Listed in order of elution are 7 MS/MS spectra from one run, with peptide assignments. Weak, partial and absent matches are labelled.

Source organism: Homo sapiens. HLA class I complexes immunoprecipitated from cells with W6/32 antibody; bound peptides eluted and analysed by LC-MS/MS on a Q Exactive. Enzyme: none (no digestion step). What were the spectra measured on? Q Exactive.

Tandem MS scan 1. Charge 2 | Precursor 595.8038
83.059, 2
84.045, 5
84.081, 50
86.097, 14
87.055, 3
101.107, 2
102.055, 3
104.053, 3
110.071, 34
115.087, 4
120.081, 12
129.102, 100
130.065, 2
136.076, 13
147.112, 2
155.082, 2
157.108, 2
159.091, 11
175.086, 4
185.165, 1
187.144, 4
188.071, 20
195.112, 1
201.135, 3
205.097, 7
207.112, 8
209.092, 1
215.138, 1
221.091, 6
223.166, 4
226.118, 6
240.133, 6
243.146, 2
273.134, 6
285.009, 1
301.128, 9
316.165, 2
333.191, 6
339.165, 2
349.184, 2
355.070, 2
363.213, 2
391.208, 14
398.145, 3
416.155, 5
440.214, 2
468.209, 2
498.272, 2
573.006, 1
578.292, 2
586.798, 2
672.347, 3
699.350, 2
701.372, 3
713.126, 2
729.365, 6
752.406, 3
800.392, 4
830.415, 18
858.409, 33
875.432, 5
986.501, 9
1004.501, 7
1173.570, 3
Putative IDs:
1. AYRPPSGEKW [high, 99%]
PTMs: none
Error: +4.2 ppm
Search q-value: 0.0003
From protein: NK-tumor recognition protein (NKTR, P30414)
Fragment matches:
83.059, 2 unassigned
84.045, 5 imm(E-H2O)
84.081, 50 imm(K-NH3)
86.097, 14 unassigned
87.055, 3 unassigned
101.107, 2 imm(K)
102.055, 3 imm(E)
104.053, 3 unassigned
110.071, 34 unassigned
115.087, 4 unassigned
120.081, 12 unassigned
129.102, 100 unassigned
130.065, 2 unassigned
136.076, 13 imm(Y)
147.112, 2 unassigned
155.082, 2 unassigned
157.108, 2 unassigned
159.091, 11 imm(W)
175.086, 4 unassigned
185.165, 1 unassigned
187.144, 4 unassigned
188.071, 20 unassigned
195.112, 1 unassigned
201.135, 3 unassigned
205.097, 7 y(1)
207.112, 8 a(2)
209.092, 1 unassigned
215.138, 1 unassigned
221.091, 6 unassigned
223.166, 4 unassigned
226.118, 6 unassigned
240.133, 6 unassigned
243.146, 2 unassigned
273.134, 6 unassigned
285.009, 1 unassigned
301.128, 9 unassigned
316.165, 2 y(2)-NH3
333.191, 6 y(2)
339.165, 2 int(PPSG)
349.184, 2 unassigned
355.070, 2 unassigned
363.213, 2 a(3)
391.208, 14 b(3)
398.145, 3 unassigned
416.155, 5 unassigned
440.214, 2 unassigned
468.209, 2 int(PPSGE)
498.272, 2 unassigned
573.006, 1 unassigned
578.292, 2 unassigned
586.798, 2 p-H2O^2
672.347, 3 b(6)
699.350, 2 unassigned
701.372, 3 a(7)
713.126, 2 unassigned
729.365, 6 b(7)
752.406, 3 unassigned
800.392, 4 y(7)
830.415, 18 a(8)
858.409, 33 b(8)
875.432, 5 unassigned
986.501, 9 b(9)
1004.501, 7 unassigned
1173.570, 3 unassigned

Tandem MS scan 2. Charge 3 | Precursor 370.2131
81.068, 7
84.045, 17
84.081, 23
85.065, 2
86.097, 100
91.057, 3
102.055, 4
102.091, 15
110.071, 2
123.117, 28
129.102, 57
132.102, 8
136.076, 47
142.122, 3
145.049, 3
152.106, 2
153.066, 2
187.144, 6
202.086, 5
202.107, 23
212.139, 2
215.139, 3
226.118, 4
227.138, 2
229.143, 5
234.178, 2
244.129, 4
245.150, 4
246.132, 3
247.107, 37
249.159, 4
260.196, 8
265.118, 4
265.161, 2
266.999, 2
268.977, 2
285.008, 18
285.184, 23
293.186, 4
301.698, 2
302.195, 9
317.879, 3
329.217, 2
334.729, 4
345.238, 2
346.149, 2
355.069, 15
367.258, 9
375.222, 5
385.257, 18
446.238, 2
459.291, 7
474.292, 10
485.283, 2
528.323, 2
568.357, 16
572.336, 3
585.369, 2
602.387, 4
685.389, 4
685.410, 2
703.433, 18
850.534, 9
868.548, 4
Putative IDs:
1. EYLTKVDKL [high, 99%]
PTMs: none
Error: -0.1 ppm
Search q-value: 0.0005
From protein: Clathrin heavy chain 1 (CLTC, Q00610)
Fragment matches:
81.068, 7 unassigned
84.045, 17 imm(E-H2O)
84.081, 23 imm(K-NH3)
85.065, 2 unassigned
86.097, 100 imm(L/I)
91.057, 3 unassigned
102.055, 4 a(1)
102.091, 15 unassigned
110.071, 2 unassigned
123.117, 28 unassigned
129.102, 57 unassigned
132.102, 8 y(1)
136.076, 47 imm(Y)
142.122, 3 unassigned
145.049, 3 unassigned
152.106, 2 unassigned
153.066, 2 unassigned
187.144, 6 unassigned
202.086, 5 unassigned
202.107, 23 unassigned
212.139, 2 unassigned
215.139, 3 unassigned
226.118, 4 unassigned
227.138, 2 unassigned
229.143, 5 unassigned
234.178, 2 unassigned
244.129, 4 unassigned
245.150, 4 unassigned
246.132, 3 unassigned
247.107, 37 unassigned
249.159, 4 unassigned
260.196, 8 y(2)
265.118, 4 a(2)
265.161, 2 unassigned
266.999, 2 unassigned
268.977, 2 unassigned
285.008, 18 unassigned
285.184, 23 unassigned
293.186, 4 y(5)-NH3^2
301.698, 2 y(5)^2
302.195, 9 unassigned
317.879, 3 unassigned
329.217, 2 int(TKV)
334.729, 4 unassigned
345.238, 2 unassigned
346.149, 2 unassigned
355.069, 15 unassigned
367.258, 9 unassigned
375.222, 5 y(3)
385.257, 18 unassigned
446.238, 2 unassigned
459.291, 7 unassigned
474.292, 10 y(4)
485.283, 2 unassigned
528.323, 2 unassigned
568.357, 16 unassigned
572.336, 3 unassigned
585.369, 2 unassigned
602.387, 4 y(5)
685.389, 4 unassigned
685.410, 2 unassigned
703.433, 18 y(6)
850.534, 9 unassigned
868.548, 4 unassigned

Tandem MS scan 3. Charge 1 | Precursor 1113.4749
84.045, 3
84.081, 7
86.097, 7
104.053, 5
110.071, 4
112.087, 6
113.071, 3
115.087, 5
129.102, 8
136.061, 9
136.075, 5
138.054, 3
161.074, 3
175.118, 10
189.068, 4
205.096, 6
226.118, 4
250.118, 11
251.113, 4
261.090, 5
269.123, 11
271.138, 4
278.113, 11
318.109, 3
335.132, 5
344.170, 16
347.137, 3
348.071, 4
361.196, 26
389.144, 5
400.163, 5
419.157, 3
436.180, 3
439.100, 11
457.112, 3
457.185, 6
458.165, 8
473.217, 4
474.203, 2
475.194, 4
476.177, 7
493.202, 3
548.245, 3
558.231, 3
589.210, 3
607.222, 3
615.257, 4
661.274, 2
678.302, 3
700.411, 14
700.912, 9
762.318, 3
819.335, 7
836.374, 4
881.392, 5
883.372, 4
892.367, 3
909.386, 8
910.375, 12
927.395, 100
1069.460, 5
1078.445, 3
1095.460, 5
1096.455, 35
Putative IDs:
1. NYGTGMERW [high, 99%]
PTMs: none
Error: -3.0 ppm
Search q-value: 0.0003
From protein: Proliferation marker protein Ki-67 (MKI67, P46013)
Fragment matches:
84.045, 3 imm(E-H2O)
84.081, 7 unassigned
86.097, 7 unassigned
104.053, 5 imm(M)
110.071, 4 unassigned
112.087, 6 imm(R-NH3)
113.071, 3 unassigned
115.087, 5 unassigned
129.102, 8 unassigned
136.061, 9 unassigned
136.075, 5 imm(Y)
138.054, 3 unassigned
161.074, 3 unassigned
175.118, 10 unassigned
189.068, 4 unassigned
205.096, 6 y(1)
226.118, 4 unassigned
250.118, 11 a(2)
251.113, 4 unassigned
261.090, 5 unassigned
269.123, 11 unassigned
271.138, 4 unassigned
278.113, 11 b(2)
318.109, 3 int(GME)
335.132, 5 b(3)
344.170, 16 unassigned
347.137, 3 int(GTGM)
348.071, 4 unassigned
361.196, 26 y(2)
389.144, 5 unassigned
400.163, 5 unassigned
419.157, 3 b(4)-NH3
436.180, 3 b(4)
439.100, 11 unassigned
457.112, 3 unassigned
457.185, 6 unassigned
458.165, 8 unassigned
473.217, 4 unassigned
474.203, 2 unassigned
475.194, 4 b(5)-H2O
476.177, 7 b(5)-NH3
493.202, 3 b(5)
548.245, 3 unassigned
558.231, 3 unassigned
589.210, 3 unassigned
607.222, 3 b(6)-NH3
615.257, 4 unassigned
661.274, 2 y(5)-NH3
678.302, 3 y(5)
700.411, 14 unassigned
700.912, 9 unassigned
762.318, 3 y(6)-NH3
819.335, 7 y(7)-NH3
836.374, 4 y(7)
881.392, 5 a(8)
883.372, 4 unassigned
892.367, 3 b(8)-NH3
909.386, 8 b(8)
910.375, 12 unassigned
927.395, 100 unassigned
1069.460, 5 unassigned
1078.445, 3 unassigned
1095.460, 5 p-H2O
1096.455, 35 p-NH3

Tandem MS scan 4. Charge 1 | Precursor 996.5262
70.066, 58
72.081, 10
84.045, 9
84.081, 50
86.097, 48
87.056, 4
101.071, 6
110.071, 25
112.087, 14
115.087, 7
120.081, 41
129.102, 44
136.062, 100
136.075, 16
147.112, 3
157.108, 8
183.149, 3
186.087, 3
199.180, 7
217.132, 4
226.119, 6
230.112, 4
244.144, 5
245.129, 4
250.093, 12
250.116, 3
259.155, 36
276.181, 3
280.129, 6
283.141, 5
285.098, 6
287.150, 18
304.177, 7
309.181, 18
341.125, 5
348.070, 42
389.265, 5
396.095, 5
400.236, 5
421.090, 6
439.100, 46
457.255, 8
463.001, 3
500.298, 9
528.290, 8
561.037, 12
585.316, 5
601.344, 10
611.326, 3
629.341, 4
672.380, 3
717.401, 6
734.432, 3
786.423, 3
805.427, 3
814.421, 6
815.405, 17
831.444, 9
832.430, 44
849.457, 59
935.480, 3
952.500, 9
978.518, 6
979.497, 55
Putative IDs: no peptide assigned

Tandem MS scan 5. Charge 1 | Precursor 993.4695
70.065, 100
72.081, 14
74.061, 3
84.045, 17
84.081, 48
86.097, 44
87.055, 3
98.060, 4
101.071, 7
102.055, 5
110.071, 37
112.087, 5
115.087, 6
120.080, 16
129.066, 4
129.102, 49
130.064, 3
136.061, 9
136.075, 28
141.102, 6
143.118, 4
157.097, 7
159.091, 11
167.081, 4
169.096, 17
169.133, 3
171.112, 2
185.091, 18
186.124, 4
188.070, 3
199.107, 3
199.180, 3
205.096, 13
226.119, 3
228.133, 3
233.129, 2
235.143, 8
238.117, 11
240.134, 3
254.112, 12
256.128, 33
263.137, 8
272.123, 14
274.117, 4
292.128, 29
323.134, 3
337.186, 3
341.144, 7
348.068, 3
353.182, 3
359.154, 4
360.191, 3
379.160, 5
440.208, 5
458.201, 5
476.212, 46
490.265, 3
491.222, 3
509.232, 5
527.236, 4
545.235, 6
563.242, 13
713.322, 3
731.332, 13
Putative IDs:
1. VYPASPSSW [high, 99%]
PTMs: none
Error: +1.9 ppm
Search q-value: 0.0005
From protein: Carnitine O-palmitoyltransferase 1, liver isoform (CPT1A, P50416)
Fragment matches:
70.065, 100 imm(P)
72.081, 14 imm(V)
74.061, 3 unassigned
84.045, 17 unassigned
84.081, 48 unassigned
86.097, 44 unassigned
87.055, 3 unassigned
98.060, 4 unassigned
101.071, 7 unassigned
102.055, 5 unassigned
110.071, 37 unassigned
112.087, 5 unassigned
115.087, 6 unassigned
120.080, 16 unassigned
129.066, 4 unassigned
129.102, 49 unassigned
130.064, 3 unassigned
136.061, 9 unassigned
136.075, 28 imm(Y)
141.102, 6 unassigned
143.118, 4 unassigned
157.097, 7 unassigned
159.091, 11 imm(W)
167.081, 4 unassigned
169.096, 17 unassigned
169.133, 3 unassigned
171.112, 2 unassigned
185.091, 18 unassigned
186.124, 4 unassigned
188.070, 3 unassigned
199.107, 3 unassigned
199.180, 3 unassigned
205.096, 13 y(1)
226.119, 3 unassigned
228.133, 3 unassigned
233.129, 2 unassigned
235.143, 8 a(2)
238.117, 11 int(PAS-H2O)
240.134, 3 unassigned
254.112, 12 int(SPS-H2O)
256.128, 33 int(PAS)
263.137, 8 b(2)
272.123, 14 int(SPS)
274.117, 4 y(2)-H2O
292.128, 29 y(2)
323.134, 3 unassigned
337.186, 3 unassigned
341.144, 7 unassigned
348.068, 3 unassigned
353.182, 3 int(PASP)
359.154, 4 int(SPSS)
360.191, 3 b(3)
379.160, 5 y(3)
440.208, 5 unassigned
458.201, 5 y(4)-H2O
476.212, 46 y(4)
490.265, 3 unassigned
491.222, 3 unassigned
509.232, 5 unassigned
527.236, 4 unassigned
545.235, 6 y(5)-H2O
563.242, 13 y(5)
713.322, 3 y(7)-H2O
731.332, 13 y(7)

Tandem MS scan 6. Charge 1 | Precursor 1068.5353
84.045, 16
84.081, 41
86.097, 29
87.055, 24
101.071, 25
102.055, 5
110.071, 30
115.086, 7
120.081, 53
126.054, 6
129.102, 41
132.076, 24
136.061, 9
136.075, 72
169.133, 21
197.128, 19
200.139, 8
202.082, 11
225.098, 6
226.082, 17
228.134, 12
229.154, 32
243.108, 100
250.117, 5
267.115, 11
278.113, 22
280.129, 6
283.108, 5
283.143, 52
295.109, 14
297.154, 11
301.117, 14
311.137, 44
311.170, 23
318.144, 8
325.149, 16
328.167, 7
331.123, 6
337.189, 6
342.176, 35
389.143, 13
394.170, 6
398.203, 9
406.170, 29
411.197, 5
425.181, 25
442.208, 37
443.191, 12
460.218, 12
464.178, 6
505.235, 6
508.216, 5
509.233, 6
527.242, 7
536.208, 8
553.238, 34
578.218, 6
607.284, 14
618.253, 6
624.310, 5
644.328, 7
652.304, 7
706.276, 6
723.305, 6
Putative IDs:
1. FYNQVSTPL [high, 98%]
PTMs: none
Error: -0.7 ppm
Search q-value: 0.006
From protein: Inter-alpha-trypsin inhibitor heavy chain H2 (ITIH2, P19823)
Fragment matches:
84.045, 16 imm(Q-NH3)
84.081, 41 unassigned
86.097, 29 imm(L/I)
87.055, 24 imm(N)
101.071, 25 imm(Q)
102.055, 5 unassigned
110.071, 30 unassigned
115.086, 7 unassigned
120.081, 53 imm(F)
126.054, 6 unassigned
129.102, 41 unassigned
132.076, 24 unassigned
136.061, 9 unassigned
136.075, 72 imm(Y)
169.133, 21 unassigned
197.128, 19 unassigned
200.139, 8 unassigned
202.082, 11 unassigned
225.098, 6 unassigned
226.082, 17 unassigned
228.134, 12 unassigned
229.154, 32 y(2)
243.108, 100 unassigned
250.117, 5 unassigned
267.115, 11 unassigned
278.113, 22 unassigned
280.129, 6 unassigned
283.108, 5 unassigned
283.143, 52 a(2)
295.109, 14 unassigned
297.154, 11 unassigned
301.117, 14 unassigned
311.137, 44 b(2)
311.170, 23 unassigned
318.144, 8 unassigned
325.149, 16 unassigned
328.167, 7 unassigned
331.123, 6 unassigned
337.189, 6 unassigned
342.176, 35 int(NQV)
389.143, 13 unassigned
394.170, 6 unassigned
398.203, 9 unassigned
406.170, 29 int(YNQ)
411.197, 5 unassigned
425.181, 25 b(3)
442.208, 37 unassigned
443.191, 12 unassigned
460.218, 12 unassigned
464.178, 6 unassigned
505.235, 6 int(YNQV)
508.216, 5 unassigned
509.233, 6 unassigned
527.242, 7 unassigned
536.208, 8 b(4)-NH3
553.238, 34 b(4)
578.218, 6 unassigned
607.284, 14 unassigned
618.253, 6 unassigned
624.310, 5 a(5)
644.328, 7 unassigned
652.304, 7 b(5)
706.276, 6 unassigned
723.305, 6 unassigned

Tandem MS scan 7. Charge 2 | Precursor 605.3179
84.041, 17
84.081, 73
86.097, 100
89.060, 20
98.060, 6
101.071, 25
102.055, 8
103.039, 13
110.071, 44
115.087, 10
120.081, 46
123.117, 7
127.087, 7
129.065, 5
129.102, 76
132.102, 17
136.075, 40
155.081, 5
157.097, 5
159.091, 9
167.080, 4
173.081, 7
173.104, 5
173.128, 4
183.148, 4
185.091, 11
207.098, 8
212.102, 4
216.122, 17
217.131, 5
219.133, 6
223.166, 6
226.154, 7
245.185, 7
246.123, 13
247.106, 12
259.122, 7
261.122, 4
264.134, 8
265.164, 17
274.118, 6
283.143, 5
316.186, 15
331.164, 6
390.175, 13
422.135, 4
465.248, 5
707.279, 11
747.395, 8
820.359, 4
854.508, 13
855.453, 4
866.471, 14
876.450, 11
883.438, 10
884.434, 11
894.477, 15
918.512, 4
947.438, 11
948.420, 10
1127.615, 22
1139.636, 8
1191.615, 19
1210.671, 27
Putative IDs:
1. QYM(+15.99)ERLQLL [fairly high, 90%]
PTMs: oxidation on M3
Error: -0.9 ppm
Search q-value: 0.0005
From protein: Metaxin-1 (MTX1, Q13505)
Fragment matches:
84.041, 17 unassigned
84.081, 73 unassigned
86.097, 100 imm(L/I)
89.060, 20 unassigned
98.060, 6 unassigned
101.071, 25 a(1)
102.055, 8 imm(E)
103.039, 13 unassigned
110.071, 44 unassigned
115.087, 10 unassigned
120.081, 46 unassigned
123.117, 7 unassigned
127.087, 7 unassigned
129.065, 5 unassigned
129.102, 76 unassigned
132.102, 17 y(1)
136.075, 40 imm(Y)
155.081, 5 unassigned
157.097, 5 unassigned
159.091, 9 unassigned
167.080, 4 unassigned
173.081, 7 unassigned
173.104, 5 unassigned
173.128, 4 unassigned
183.148, 4 unassigned
185.091, 11 unassigned
207.098, 8 unassigned
212.102, 4 unassigned
216.122, 17 unassigned
217.131, 5 unassigned
219.133, 6 unassigned
223.166, 6 unassigned
226.154, 7 unassigned
245.185, 7 y(2)
246.123, 13 unassigned
247.106, 12 unassigned
259.122, 7 unassigned
261.122, 4 unassigned
264.134, 8 a(2)
265.164, 17 unassigned
274.118, 6 b(2)-H2O
283.143, 5 unassigned
316.186, 15 unassigned
331.164, 6 unassigned
390.175, 13 unassigned
422.135, 4 b(3)-NH3
465.248, 5 unassigned
707.279, 11 b(5)-NH3
747.395, 8 unassigned
820.359, 4 b(6)-NH3
854.508, 13 y(7)-CH4SO
855.453, 4 unassigned
866.471, 14 unassigned
876.450, 11 unassigned
883.438, 10 unassigned
884.434, 11 unassigned
894.477, 15 unassigned
918.512, 4 y(7)
947.438, 11 b(7)-H2O
948.420, 10 b(7)-NH3
1127.615, 22 unassigned
1139.636, 8 unassigned
1191.615, 19 unassigned
1210.671, 27 unassigned